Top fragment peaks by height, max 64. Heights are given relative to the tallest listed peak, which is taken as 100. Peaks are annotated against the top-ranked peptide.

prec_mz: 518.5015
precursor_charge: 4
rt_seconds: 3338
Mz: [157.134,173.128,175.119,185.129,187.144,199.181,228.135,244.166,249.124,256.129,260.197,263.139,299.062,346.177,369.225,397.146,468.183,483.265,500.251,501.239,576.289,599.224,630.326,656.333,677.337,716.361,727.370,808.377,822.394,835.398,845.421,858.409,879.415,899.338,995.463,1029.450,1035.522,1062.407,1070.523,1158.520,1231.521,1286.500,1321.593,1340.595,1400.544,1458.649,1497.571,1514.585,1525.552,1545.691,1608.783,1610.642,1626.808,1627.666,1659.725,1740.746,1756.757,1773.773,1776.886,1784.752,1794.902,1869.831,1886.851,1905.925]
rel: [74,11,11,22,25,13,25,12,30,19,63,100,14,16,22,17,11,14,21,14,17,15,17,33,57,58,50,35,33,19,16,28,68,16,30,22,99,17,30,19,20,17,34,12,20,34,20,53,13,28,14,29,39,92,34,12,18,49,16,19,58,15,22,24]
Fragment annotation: y2 +LK (260.20), y6 (656.33), y7 +A (727.37), y8 +M (858.41), y9 +H (995.46), y10 +Y (1158.52), y11 +Y (1321.59), y12 +H (1458.65), y13 +S (1545.69), y14 +N (1659.73), y15 +N (1773.77), y16 +L (1886.85), b2 +AL (185.13), y15-NH3 (1756.76), y16-NH3 (1869.83), a2 (157.13), HSGD internal (397.15)
Rank 1: ALLNNSHYYHMAHSGDLK 0.99
Mods: none; Molecular formula: C91H135N27O27S; Theoretical neutral mass: 2069.9741 Da; Matched intensity: 30%; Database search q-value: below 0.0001; Source protein: dihydrolipoyl dehydrogenase (g.22764, A0A1B6H2C0); Location: 103-120

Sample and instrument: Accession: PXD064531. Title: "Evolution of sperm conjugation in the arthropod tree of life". The sample: organism: Cuerna striata; material: spermatostyles (pooled from several males); extract: SDS-PAGE gel slice, in-gel tryptic digest; fraction: gel slice 3. Digestion enzyme: trypsin. Instrument = Orbitrap Fusion Lumos.